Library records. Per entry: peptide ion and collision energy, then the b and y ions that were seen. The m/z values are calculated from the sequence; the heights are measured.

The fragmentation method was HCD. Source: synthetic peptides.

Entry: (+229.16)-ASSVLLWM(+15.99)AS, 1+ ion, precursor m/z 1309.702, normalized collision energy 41
301.2073	19	b1
388.2393	27	b2
475.2714	100	b3
574.3398	98	b4
687.4238	70	b5
800.5079	16	b6

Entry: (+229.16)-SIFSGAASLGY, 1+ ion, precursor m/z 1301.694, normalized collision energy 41
182.0812	1	y1
239.1026	2	y2
317.2022	100	b1
430.2863	58	b2
577.3547	38	b3
664.3867	34	b4
721.4082	53	b5
792.4453	37	b6
863.4824	15	b7
950.5145	4	b8

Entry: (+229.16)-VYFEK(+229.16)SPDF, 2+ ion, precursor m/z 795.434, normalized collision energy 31
281.1132	1	y2
329.2386	43	b1
378.1660	6	y3
465.1980	2	y4
492.3019	20	b2
563.3391	21	b5++
606.8551	33	b6++
639.3704	11	b3
655.3815	1	b7++
712.8950	100	b8++
768.4130	21	b4
822.4559	16	y5
951.4985	13	y6
1098.5669	16	y7
1125.6709	4	b5
1212.7029	3	b6
1261.6302	30	y8

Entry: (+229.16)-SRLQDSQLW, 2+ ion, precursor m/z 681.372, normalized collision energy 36
205.0972	29	y1
318.1812	10	y2
357.7266	6	b4++
415.2401	79	b5++
458.7561	22	b6++
473.3033	5	b2
522.7854	100	b7++
579.3275	24	b8++
586.3874	3	b3
714.4460	5	b4
829.4730	38	b5
916.5049	22	b6
1044.5636	53	b7
1157.6476	10	b8

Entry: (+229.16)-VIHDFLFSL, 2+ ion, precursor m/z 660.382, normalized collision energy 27
219.1339	7	y2
347.7079	13	b4++
366.2024	8	y3
421.2421	61	b5++
442.3227	2	b2
477.7841	100	b6++
479.2864	1	y4
551.3184	42	b7++
579.3816	3	b3
594.8344	25	b8++
694.4086	5	b4
841.4769	7	b5
954.5610	11	b6
1101.6294	3	b7

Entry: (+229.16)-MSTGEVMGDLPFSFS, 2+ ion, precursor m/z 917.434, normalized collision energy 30
253.1183	4	y2
340.1503	4	y3
361.2107	4	b1
448.2427	3	b2
549.2904	4	b3
584.2715	53	y5
697.3555	5	y6
735.3544	29	b5
834.4229	51	b6
965.4634	18	b7
1022.4848	4	b8
1137.5117	100	b9
1250.5958	74	b10
1494.7170	3	b12

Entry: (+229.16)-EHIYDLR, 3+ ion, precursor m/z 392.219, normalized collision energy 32
175.1190	15	y1
248.6395	14	b2++
288.2030	100	y2
305.1815	3	b3++
359.2128	56	b1
403.2299	17	y3
496.2717	93	b2
566.2933	42	y4
609.3558	6	b3
679.3774	11	y5

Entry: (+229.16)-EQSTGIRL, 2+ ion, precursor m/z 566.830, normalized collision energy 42
132.1019	10	y1
288.2030	6	y2
359.2128	37	b1
401.2871	4	y3
458.3085	7	y4
487.2714	33	b2
501.2825	29	b7++
559.3562	8	y5
574.3034	17	b3
646.3882	8	y6
675.3511	22	b4
732.3726	100	b5
774.4468	28	y7
845.4566	30	b6

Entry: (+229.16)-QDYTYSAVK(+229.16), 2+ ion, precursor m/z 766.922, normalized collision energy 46
358.2288	31	b1
376.2757	33	y1
473.2557	100	b2
475.3441	13	y2
546.3813	7	y3
633.4133	8	y4
636.3190	24	b3
737.3668	19	b4
796.4766	3	y5
897.5243	2	y6
900.4301	8	b5
987.4621	7	b6
1058.4993	1	b7

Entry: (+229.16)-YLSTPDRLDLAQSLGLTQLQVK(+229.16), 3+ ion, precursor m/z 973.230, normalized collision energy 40
376.2757	100	y1
393.2336	30	b1
475.3441	30	y2
506.3176	17	b2
531.7927	8	b7++
593.3496	15	b3
603.4027	29	y3
645.8482	30	b9++
694.3973	25	b4
716.4868	13	y4
737.9088	11	b11++
801.9381	11	b12++
844.5453	10	y5
845.4541	17	b13++
901.9962	9	b14++
906.4770	17	b6
930.5068	43	b15++
945.5930	9	y6
987.0489	10	b16++
1037.5728	9	b17++
1101.6021	12	b18++
1115.6986	8	y8
1290.6891	8	b9

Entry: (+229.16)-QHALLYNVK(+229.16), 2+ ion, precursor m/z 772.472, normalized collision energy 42
340.2081	6	b4++
358.2288	100	b1
376.2757	76	y1
475.3441	25	y2
495.2877	70	b2
566.3248	79	b3
589.3871	27	y3
679.4089	54	b4
752.4504	25	y4
792.4929	21	b5
865.5345	14	y5
955.5563	8	b6
978.6185	9	y6
1049.6556	6	y7
1069.5992	6	b7

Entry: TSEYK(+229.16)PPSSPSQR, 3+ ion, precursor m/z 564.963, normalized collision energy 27
175.1190	1	y1
189.0870	14	b2
318.1296	6	b3
379.6932	5	y7++
419.7290	30	b5++
428.2196	80	y8++
468.2554	12	b6++
481.1929	3	b4
487.2623	5	y4
516.7818	1	b7++
560.2978	3	b8++
574.2944	4	y5
603.8138	3	b9++
606.8485	18	y9++
661.3264	4	y6
688.3802	13	y10++
752.9015	13	y11++
758.3792	22	y7
796.4175	3	y12++
838.4508	33	b5
855.4319	100	y8